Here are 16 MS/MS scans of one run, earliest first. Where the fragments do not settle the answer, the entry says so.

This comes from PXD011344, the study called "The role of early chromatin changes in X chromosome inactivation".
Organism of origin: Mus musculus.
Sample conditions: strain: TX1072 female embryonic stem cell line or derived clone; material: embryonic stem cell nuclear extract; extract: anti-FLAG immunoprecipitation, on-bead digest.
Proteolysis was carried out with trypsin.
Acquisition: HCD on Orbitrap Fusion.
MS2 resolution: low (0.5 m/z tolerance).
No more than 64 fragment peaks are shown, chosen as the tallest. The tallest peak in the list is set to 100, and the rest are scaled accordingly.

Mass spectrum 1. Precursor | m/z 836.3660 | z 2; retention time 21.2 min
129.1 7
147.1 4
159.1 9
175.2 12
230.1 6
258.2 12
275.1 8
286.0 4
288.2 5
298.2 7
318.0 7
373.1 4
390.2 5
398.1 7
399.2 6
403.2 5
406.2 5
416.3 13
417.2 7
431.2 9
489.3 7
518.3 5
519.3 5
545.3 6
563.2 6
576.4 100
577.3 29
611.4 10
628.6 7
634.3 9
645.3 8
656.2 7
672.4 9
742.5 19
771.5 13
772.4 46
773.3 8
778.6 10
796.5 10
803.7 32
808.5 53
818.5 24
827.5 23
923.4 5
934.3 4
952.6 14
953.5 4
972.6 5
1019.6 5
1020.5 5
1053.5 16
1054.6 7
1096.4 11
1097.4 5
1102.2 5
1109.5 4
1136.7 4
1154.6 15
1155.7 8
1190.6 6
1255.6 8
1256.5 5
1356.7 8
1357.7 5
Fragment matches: {"y1": 175.2, "y4": 489.3, "y5": 576.4, "y7": 808.5, "y8": 923.4, "y10": 1109.5, "b2": 159.1, "b3": 230.1, "b5": 416.3, "b6": 563.2, "b7": 634.3, "b11": 1096.4, "b5-H2O": 398.1, "b6-H2O": 545.3, "prec-H2O++": 827.5, "y5 M+1": 577.3, "b11 M+1": 1097.4}
Top candidate: SAAGEFADDPC[+31.9898]SSVKR, 85%

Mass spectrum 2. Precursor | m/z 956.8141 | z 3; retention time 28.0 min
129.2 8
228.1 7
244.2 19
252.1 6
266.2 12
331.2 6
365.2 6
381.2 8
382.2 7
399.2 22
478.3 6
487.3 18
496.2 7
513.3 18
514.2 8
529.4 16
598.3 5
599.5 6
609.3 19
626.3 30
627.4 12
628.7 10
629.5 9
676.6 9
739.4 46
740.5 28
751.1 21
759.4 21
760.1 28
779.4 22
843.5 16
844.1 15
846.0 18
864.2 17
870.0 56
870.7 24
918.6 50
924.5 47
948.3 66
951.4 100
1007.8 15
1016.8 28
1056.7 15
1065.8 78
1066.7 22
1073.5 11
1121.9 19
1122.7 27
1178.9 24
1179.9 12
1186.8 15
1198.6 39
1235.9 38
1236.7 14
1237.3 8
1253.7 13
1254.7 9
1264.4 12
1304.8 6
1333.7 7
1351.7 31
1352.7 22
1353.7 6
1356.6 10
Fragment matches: {"y2": 244.2, "y3": 331.2, "y5": 529.4, "y12": 1351.7, "y12++": 676.6, "y19++": 1065.8, "y21++": 1178.9, "y22++": 1235.9, "y23+++": 870.0, "b3": 399.2, "b4": 513.3, "b5": 626.3, "b6": 739.4, "b13++": 759.4, "y1-H2O": 129.2, "y12-H3PO4": 1253.7, "y12-H2O": 1333.7, "y19-H2O++": 1056.7, "y22-H3PO4++": 1186.8, "b3-H2O": 381.2, "b4-NH3": 496.2, "b5-NH3": 609.3, "b23-H3PO4++": 1264.4, "a5": 598.3, "y19-H3PO4++ or y18++": 1016.8, "b20-H3PO4++ or y20++": 1121.9, "prec-H3PO4+++": 924.5, "b5 M+1": 627.4, "y12 M+1": 1352.7}
Top candidate: FNHNLLPSETVHKPELSSKT[+79.9663]PTSPK, 45%; or FNHNLLPSETVHKPELSS[+79.9663]KTPTSPK, 30%; or FNHNLLPSETVHKPELS[+79.9663]SKTPTSPK, 20%

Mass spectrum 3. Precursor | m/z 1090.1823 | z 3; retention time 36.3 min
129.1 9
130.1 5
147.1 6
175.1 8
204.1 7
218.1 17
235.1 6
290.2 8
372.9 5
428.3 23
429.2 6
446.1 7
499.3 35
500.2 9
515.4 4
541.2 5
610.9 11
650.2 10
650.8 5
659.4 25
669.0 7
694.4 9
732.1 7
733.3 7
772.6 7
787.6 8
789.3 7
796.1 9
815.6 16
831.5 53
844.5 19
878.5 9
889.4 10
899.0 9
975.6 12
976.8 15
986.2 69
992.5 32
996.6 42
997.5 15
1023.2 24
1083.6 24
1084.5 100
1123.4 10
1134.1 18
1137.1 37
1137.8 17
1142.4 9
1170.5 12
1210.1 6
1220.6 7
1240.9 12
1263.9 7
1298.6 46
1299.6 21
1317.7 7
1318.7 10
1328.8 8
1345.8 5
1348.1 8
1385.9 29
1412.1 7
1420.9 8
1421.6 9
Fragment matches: {"y1": 147.1, "y2": 218.1, "y4": 428.3, "y5": 499.3, "y10": 996.6, "y11": 1083.6, "y12": 1220.6, "y12++": 610.9, "y13": 1317.7, "y13++": 659.4, "y16++": 796.1, "y17++": 831.5, "y18++": 889.4, "y20++": 986.2, "y23++": 1134.1, "y25++": 1240.9, "y27++": 1348.1, "y27+++": 899.0, "y30+++": 1023.2, "b4": 446.1, "b7": 789.3, "b11": 1170.5, "b12": 1298.6, "b22++": 1137.1, "b25++": 1263.9, "b27++": 1385.9, "b28++": 1421.6, "y1-H2O": 129.1, "a2": 175.1, "b19++ or y20-H2O++": 976.8, "y5 M+1": 500.2, "y10 M+1": 997.5}
Top candidate: SDNEETLGRPAQPPN[+0.9840]AGESPHSPGVEDAPIAK, 95%

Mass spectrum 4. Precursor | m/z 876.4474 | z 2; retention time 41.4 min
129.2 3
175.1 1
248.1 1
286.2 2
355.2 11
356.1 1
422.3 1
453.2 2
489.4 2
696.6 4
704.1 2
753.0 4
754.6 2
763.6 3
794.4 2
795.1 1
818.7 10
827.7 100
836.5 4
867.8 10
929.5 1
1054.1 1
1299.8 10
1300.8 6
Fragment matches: {"y2": 248.1, "y5": 489.4, "y8": 836.5, "y12": 1299.8, "b2": 286.2, "b3": 453.2, "b12++": 696.6, "b13++": 753.0, "b3-H3PO4": 355.2, "prec-H3PO4++": 827.7, "prec-H2O++": 867.8, "b3-H3PO4 M+1": 356.1, "y12 M+1": 1300.8}
Top candidate: RES[+79.9663]PPIRAFEGAITK, 98%

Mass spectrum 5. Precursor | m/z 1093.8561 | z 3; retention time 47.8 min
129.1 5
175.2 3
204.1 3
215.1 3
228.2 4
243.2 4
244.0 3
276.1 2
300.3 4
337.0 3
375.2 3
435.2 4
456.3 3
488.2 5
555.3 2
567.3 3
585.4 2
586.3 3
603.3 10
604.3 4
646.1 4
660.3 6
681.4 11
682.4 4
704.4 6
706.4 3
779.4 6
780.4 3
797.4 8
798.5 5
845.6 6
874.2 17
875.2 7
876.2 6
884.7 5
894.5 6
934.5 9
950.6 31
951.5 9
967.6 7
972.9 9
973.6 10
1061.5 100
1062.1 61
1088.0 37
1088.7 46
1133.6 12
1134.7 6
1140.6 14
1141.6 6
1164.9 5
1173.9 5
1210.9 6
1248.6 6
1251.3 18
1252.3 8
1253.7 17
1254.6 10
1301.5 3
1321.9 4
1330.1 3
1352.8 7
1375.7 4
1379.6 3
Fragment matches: {"y1": 175.2, "y2": 276.1, "y3++": 204.1, "y5": 603.3, "y6": 704.4, "y11": 1133.6, "y11++": 567.3, "y12": 1248.6, "y13": 1379.6, "y24++": 1251.3, "b2": 228.2, "b4": 456.3, "b6": 779.4, "b12": 1301.5, "b17++": 950.6, "y5-H2O": 585.4, "y5-NH3": 586.3, "b6-H3PO4": 681.4, "b18-H3PO4++": 967.6, "b25-H2O++": 1330.1, "prec-H3PO4+++": 1061.5, "prec-H2O+++": 1088.0, "y5 M+1": 604.3, "b6-H3PO4 M+1": 682.4, "y11 M+1": 1134.7}
Top candidate: VQVERS[+79.9663]PGGTPLNNKENMDTGTGLTPVMTR, 80%; or VQVERSPGGT[+79.9663]PLNNKENMDTGTGLTPVMTR, 10%

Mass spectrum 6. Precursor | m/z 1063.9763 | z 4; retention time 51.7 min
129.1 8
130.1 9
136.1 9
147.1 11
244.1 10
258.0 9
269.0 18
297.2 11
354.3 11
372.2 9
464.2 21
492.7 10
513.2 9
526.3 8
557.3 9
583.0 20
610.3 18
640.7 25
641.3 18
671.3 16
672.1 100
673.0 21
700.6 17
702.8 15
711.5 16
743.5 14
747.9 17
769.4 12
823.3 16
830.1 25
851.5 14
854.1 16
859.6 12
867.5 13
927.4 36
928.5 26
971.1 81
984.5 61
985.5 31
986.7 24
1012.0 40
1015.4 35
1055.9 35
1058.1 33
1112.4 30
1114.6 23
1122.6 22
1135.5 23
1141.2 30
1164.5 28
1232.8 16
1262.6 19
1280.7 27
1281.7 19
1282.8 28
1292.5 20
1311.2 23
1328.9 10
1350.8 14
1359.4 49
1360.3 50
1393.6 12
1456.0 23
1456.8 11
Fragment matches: {"y5": 610.3, "y8": 927.4, "y8++": 464.2, "y9": 984.5, "y9++": 492.7, "y10": 1112.4, "y12": 1280.7, "y18++": 971.1, "y26++": 1359.4, "y37+++": 1328.9, "b2": 269.0, "b6": 823.3, "b9++": 526.3, "b10": 1164.5, "b10++": 583.0, "b11": 1292.5, "b12++": 711.5, "b38+++": 1360.3, "y12-H2O": 1262.6, "y7 or y23-H2O+++": 830.1, "immonium Y": 136.1, "y8 M+1": 928.5, "y9 M+1": 985.5, "y12 M+1": 1281.7}
Top candidate: MHNYNYGGNLQENPGGPSLMHGQTWTSPAQGPGYSQGYR selected as M+1, 85%

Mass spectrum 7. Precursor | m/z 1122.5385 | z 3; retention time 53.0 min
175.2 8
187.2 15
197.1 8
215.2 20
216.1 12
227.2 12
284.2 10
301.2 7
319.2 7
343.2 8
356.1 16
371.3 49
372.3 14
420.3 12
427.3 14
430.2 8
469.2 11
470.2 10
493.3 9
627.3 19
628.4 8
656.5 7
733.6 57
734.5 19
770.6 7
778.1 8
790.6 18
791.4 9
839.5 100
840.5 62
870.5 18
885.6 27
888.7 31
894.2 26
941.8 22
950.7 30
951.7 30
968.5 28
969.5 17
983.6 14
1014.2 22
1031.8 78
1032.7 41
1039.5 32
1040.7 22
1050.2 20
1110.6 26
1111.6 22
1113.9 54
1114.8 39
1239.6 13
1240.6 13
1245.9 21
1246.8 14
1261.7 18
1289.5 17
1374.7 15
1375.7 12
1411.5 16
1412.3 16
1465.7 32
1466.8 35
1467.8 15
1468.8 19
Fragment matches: {"y1": 175.2, "y3": 371.3, "y7": 839.5, "y7++": 420.3, "y8": 968.5, "y9": 1039.5, "y10": 1110.6, "y11": 1239.6, "y13": 1465.7, "y13++": 733.6, "y24++": 1245.9, "y25++": 1289.5, "y27++": 1411.5, "b2": 215.2, "b4": 430.2, "b19++": 894.2, "b20++": 950.7, "b2-H2O": 197.1, "b3-H2O": 284.2, "b8-H2O": 770.6, "a2": 187.2, "b5-H2O or y4-NH3": 469.2, "y3 M+1": 372.3, "y7 M+1": 840.5, "y8 M+1": 969.5, "y9 M+1": 1040.7, "y10 M+1": 1111.6, "y13 M+1": 1466.8}
Top candidate: LTSQGGPFSSQASGHSGSLLPEEAAEPQQDPVR selected as M+1, 35%; or LTSQGGPFSSQASGHSGSLLPEEAAEPQQ[+0.9840]DPVR, 15%; or LTSQGGPFSSQASGHSGSLLPEEAAEPQ[+0.9840]QDPVR, 15%; or LTSQGGPFSSQ[+0.9840]ASGHSGSLLPEEAAEPQQDPVR, 10%

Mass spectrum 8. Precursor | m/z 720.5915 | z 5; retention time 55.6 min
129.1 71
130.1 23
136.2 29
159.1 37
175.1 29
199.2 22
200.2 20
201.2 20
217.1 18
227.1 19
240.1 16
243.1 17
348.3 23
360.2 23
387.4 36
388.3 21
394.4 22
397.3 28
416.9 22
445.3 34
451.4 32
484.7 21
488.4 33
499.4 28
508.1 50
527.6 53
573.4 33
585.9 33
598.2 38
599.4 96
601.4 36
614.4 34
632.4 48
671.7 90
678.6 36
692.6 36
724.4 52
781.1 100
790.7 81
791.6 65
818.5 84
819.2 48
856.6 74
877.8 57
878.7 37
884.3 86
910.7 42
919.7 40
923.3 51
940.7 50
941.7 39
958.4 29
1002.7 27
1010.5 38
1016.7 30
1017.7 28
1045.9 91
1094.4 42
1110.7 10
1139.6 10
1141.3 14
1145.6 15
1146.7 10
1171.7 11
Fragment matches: {"y1": 175.1, "y3": 387.4, "y5": 599.4, "y8++": 484.7, "y14++": 790.7, "y16++": 923.3, "y18+++": 678.6, "y19+++": 724.4, "y21+++": 781.1, "b4": 394.4, "b5": 508.1, "b7++": 360.2, "b8++": 416.9, "b11": 1145.6, "b11++": 573.4, "b19++": 1010.5, "b3-NH3": 240.1, "b17++ or b25+++": 877.8, "b11 M+1": 1146.7}
Top candidate: AQGHNPNLSLLLGIHSTQHPGTQLDLQKPDVIR selected as M+1, 95%

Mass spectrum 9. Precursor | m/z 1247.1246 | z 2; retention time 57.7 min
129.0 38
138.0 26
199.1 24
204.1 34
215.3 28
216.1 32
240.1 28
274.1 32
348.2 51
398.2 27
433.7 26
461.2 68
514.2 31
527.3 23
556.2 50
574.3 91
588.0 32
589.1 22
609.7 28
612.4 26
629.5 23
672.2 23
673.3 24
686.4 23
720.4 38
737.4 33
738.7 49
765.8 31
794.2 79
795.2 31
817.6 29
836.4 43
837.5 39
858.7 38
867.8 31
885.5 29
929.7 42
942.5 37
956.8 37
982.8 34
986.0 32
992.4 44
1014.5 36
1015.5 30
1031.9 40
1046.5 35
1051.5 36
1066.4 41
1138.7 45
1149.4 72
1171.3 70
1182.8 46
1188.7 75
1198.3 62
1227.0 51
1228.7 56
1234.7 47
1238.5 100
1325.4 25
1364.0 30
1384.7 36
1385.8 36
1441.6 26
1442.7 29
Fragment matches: {"y6": 686.4, "y8": 858.7, "y11": 1188.7, "y13": 1384.7, "y14": 1441.6, "y21++": 1138.7, "b3": 348.2, "b4": 461.2, "b5": 574.3, "b6": 737.4, "b7": 836.4, "b9": 1051.5, "b2-H2O": 199.1, "y13 M+1": 1385.8}
Top candidate: SEMLLYVQSGPVSQDATLTSHTK selected as M+1, 99%

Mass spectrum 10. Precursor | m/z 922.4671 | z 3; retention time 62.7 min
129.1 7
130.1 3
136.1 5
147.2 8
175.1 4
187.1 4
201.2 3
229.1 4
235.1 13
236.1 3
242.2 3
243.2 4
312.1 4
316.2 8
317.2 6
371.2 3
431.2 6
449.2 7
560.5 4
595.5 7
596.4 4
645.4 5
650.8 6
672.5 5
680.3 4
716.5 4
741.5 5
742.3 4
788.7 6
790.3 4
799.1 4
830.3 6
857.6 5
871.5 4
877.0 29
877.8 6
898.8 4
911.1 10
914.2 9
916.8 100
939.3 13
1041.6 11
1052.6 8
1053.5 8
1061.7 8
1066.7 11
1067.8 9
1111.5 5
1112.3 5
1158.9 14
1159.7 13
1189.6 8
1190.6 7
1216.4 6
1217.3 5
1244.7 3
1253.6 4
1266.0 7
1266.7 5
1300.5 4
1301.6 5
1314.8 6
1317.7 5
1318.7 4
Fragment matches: {"y1": 147.2, "y5": 560.5, "y8": 939.3, "y10": 1189.6, "y12++": 716.5, "y21++": 1158.9, "y24++": 1314.8, "y24+++": 877.0, "b2": 235.1, "b4": 449.2, "b6": 645.4, "b16++": 857.6, "b17++": 914.2, "b23++": 1253.6, "y1-H2O": 129.1, "y2-H2O": 242.2, "y2-NH3": 243.2, "b3-H2O": 316.2, "b4-H2O": 431.2, "b13-NH3": 1317.7, "prec-H2O+++": 916.8, "immonium Y": 136.1, "y10 M+1": 1190.6}
Top candidate: HPVDPVKANAAAYLQ[+0.9840]HLCFENEGIK, 55%; or HPVDPVKANAAAYLQHLCFENEGIK selected as M+1, 20%; or HPVDPVKAN[+0.9840]AAAYLQHLCFENEGIK, 10%

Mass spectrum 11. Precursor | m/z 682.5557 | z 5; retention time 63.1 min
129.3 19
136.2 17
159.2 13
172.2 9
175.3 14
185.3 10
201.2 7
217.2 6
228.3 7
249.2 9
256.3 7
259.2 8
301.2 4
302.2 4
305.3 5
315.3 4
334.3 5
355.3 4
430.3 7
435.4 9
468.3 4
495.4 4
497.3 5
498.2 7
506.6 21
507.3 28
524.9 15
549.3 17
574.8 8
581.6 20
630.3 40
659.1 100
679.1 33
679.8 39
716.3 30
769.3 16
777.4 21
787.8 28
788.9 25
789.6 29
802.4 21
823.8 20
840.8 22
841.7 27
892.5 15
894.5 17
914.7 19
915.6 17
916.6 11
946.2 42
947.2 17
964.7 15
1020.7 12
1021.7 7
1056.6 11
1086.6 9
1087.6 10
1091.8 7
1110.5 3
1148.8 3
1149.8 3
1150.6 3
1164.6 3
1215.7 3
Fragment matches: {"y1": 175.3, "y3": 435.4, "y8": 1086.6, "y9": 1215.7, "y15++": 946.2, "y19+++": 787.8, "b2": 256.3, "b3++": 172.2, "b7": 777.4, "b8": 892.5, "b9++": 524.9, "y2-NH3": 305.3, "b6-H2O": 630.3, "a2": 228.3, "a3": 315.3, "prec-H2O^5": 679.1, "immonium Y": 136.2}
Top candidate: VRSFGTEDRPTDRPIPPRDEVFEYIIFR selected as M+1, 90%

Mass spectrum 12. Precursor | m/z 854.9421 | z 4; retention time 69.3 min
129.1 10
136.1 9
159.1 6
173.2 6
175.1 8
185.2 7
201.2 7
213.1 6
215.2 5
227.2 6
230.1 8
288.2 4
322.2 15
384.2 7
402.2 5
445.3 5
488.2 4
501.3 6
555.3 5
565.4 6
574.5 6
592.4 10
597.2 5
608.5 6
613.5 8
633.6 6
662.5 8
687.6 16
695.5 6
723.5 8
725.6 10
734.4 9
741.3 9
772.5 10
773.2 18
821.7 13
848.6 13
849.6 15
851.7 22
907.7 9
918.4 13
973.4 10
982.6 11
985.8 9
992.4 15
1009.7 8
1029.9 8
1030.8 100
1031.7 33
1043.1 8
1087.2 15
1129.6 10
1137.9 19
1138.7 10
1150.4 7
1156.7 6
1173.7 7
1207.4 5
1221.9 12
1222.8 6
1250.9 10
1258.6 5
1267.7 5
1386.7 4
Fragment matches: {"y1": 175.1, "y11++": 633.6, "y13++": 725.6, "y19++": 1030.8, "y19+++": 687.6, "y20++": 1087.2, "y21++": 1137.9, "y23++": 1221.9, "b2": 230.1, "b4": 402.2, "b5": 501.3, "b2-NH3": 213.1, "b4-H2O": 384.2, "b6-NH3": 555.3, "b19-H2O++": 918.4}
Top candidate: TQTAVASEEGPATLPEAEALLAQHAALRGEVER selected as M+1, 40%; or TQTAVASEEGPATLPEAEALLAQ[+0.9840]HAALRGEVER, 35%

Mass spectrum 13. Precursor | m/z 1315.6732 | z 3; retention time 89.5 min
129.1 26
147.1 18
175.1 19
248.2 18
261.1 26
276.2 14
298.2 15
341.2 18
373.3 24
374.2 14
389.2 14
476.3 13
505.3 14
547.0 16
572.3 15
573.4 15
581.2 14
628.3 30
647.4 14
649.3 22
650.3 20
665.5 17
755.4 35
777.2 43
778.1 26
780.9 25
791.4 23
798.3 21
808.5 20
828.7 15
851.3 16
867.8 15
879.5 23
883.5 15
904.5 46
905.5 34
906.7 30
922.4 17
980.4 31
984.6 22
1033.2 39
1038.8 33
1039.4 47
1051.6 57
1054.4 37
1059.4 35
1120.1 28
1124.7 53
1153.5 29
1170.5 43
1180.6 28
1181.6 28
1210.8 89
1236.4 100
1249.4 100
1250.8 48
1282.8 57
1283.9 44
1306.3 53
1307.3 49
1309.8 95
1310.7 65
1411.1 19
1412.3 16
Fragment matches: {"y1": 147.1, "y2": 248.2, "y5": 581.2, "y7": 755.4, "y12": 1282.8, "y22++": 1170.5, "y27++": 1411.1, "y32+++": 1124.7, "b4": 373.3, "b6": 573.4, "b21++": 1054.4, "y1-H2O": 129.1, "b3-H2O": 298.2, "y12 M+1": 1283.9}
Top candidate: SIDGLSPDKPLNLALAPCNSTGREPDLSVLDSSYGITK selected as M+1, 85%

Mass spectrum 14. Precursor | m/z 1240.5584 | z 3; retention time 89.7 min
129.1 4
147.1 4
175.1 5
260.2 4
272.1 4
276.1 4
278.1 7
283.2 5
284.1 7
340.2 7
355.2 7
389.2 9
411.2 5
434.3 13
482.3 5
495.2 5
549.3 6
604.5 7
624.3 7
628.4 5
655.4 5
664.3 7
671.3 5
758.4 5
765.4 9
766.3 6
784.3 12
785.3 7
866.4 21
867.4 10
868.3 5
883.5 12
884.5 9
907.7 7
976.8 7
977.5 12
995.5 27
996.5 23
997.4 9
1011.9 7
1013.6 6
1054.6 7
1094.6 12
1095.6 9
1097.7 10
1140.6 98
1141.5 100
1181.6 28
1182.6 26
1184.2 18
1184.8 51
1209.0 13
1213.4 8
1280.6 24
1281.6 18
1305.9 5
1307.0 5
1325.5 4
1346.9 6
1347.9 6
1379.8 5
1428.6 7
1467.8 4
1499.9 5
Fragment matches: {"y1": 175.1, "y2": 276.1, "y4": 434.3, "y5": 549.3, "y6": 664.3, "y7": 765.4, "y8": 866.4, "y9": 995.5, "y10": 1094.6, "y11": 1181.6, "y12": 1280.6, "y13": 1379.8, "y27++": 1467.8, "b2": 260.2, "b3": 389.2, "b6": 671.3, "b7": 784.3, "b8": 883.5, "y9-H2O": 977.5, "y21-H2O++": 1097.7, "b7 M+1": 785.3, "y8 M+1": 867.4, "y11 M+1": 1182.6, "y12 M+1": 1281.6}
Top candidate: MQEPGQIVETYTEEDPEGAM[+15.9949]SVVSVETTDDGTTR selected as M+2, 90%

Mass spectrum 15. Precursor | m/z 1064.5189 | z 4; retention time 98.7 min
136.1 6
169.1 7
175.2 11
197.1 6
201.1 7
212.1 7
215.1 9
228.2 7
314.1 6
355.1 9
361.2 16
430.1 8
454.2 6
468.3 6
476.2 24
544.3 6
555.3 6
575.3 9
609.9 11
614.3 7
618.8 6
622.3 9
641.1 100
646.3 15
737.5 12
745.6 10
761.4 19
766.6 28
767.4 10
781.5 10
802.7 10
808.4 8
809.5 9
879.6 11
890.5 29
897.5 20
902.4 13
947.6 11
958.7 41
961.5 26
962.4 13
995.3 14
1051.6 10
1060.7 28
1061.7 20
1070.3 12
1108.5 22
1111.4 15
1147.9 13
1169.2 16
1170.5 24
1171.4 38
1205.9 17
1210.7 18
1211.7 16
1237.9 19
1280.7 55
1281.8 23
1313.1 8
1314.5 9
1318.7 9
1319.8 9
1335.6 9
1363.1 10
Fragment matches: {"y1": 175.2, "y3": 361.2, "y4": 476.2, "y5": 575.3, "y6": 646.3, "y7": 761.4, "y8": 890.5, "y9": 961.5, "y10": 1108.5, "y11++": 618.8, "y12": 1335.6, "y14++": 766.6, "y17++": 902.4, "y37+++": 1314.5, "b2": 215.1, "b3": 314.1, "b8": 781.5, "b11": 1111.4, "b12": 1210.7, "b2-H2O": 197.1, "a5": 454.2, "b25++ or y12-NH3": 1318.7, "y9 M+1": 962.4, "b12 M+1": 1211.7}
Top candidate: VDVPAADLSDQVPDTDSETRIILQGSPVVQM[+15.9949]AEDAVDGER selected as M+1, 99%

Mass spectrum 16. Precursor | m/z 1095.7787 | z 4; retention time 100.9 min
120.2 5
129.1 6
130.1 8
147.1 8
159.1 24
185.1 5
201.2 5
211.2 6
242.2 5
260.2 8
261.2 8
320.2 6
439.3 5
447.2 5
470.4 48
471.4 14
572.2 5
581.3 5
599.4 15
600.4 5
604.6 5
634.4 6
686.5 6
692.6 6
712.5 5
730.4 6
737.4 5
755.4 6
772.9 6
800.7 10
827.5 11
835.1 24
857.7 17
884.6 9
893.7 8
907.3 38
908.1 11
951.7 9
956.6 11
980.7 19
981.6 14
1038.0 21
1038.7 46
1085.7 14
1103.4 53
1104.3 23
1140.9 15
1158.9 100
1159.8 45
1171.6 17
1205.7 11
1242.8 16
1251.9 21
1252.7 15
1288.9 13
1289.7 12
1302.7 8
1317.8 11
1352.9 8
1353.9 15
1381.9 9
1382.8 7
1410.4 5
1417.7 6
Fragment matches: {"y1": 147.1, "y2": 260.2, "y4": 470.4, "y5": 599.4, "y6": 712.5, "y7": 827.5, "y8": 956.6, "y10": 1171.6, "y11": 1302.7, "y12": 1417.7, "b7": 634.4, "b15++": 800.7, "b16++": 857.7, "b17++": 907.3, "b18++": 980.7, "b19++": 1038.0, "b19+++": 692.6, "b21++": 1158.9, "b21+++": 772.9, "b22++": 1251.9, "b22+++": 835.1, "y1-H2O": 129.1, "y1-NH3": 130.1, "y5-H2O": 581.3, "b20-H2O++": 1085.7, "b22-H2O++": 1242.8, "b24++ or y23-H2O++": 1381.9, "immonium F": 120.2, "immonium W": 159.1, "y4 M+1": 471.4, "y5 M+1": 600.4}
Top candidate: AAVAAHIQEVTHNQENVFDLQWMEVTDMSQEDIEPLLK selected as M+1, 45%; or AAVAAHIQEVTHN[+0.9840]QENVFDLQWMEVTDMSQEDIEPLLK, 10%; or AAVAAHIQEVTHNQ[+0.9840]ENVFDLQWMEVTDMSQEDIEPLLK, 10%; or AAVAAHIQ[+0.9840]EVTHNQENVFDLQWMEVTDMSQEDIEPLLK, 10%